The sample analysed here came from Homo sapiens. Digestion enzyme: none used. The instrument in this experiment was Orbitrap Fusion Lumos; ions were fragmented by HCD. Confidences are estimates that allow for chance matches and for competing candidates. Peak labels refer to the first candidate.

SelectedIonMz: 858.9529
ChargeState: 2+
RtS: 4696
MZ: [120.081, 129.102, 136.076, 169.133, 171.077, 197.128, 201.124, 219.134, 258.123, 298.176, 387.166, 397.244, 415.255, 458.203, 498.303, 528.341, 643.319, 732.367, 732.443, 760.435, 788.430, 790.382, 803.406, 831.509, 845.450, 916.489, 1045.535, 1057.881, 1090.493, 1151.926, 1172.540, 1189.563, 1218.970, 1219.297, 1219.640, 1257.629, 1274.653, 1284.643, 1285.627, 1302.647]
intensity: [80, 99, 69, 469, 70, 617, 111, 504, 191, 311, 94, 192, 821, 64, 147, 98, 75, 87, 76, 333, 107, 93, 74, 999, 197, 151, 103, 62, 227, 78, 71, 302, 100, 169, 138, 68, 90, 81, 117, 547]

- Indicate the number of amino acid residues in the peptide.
  Residue count: 16.

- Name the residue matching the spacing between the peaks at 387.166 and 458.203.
  That is a gap of 71.037, so it matches alanine (A) (residue mass 71.037).

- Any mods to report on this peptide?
  No modification to report.

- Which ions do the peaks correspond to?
  immonium F: 120.081
int(PV-CO): 169.133
int(PV): 197.128
y2-H2O: 201.124
y2: 219.134
b2: 258.123
int(PVT): 298.176
b3: 387.166
y4-H2O: 397.244
y4: 415.255
b4: 458.203
y5: 528.341
b6: 643.319
b7: 790.382
b10: 1090.493
b11-NH3: 1172.540
b11: 1189.563
a12: 1274.653
b12-H2O: 1284.643
b12-NH3: 1285.627
b12: 1302.647

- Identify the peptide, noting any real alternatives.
  1. AWEAGKFGNEVIPVTV (99%)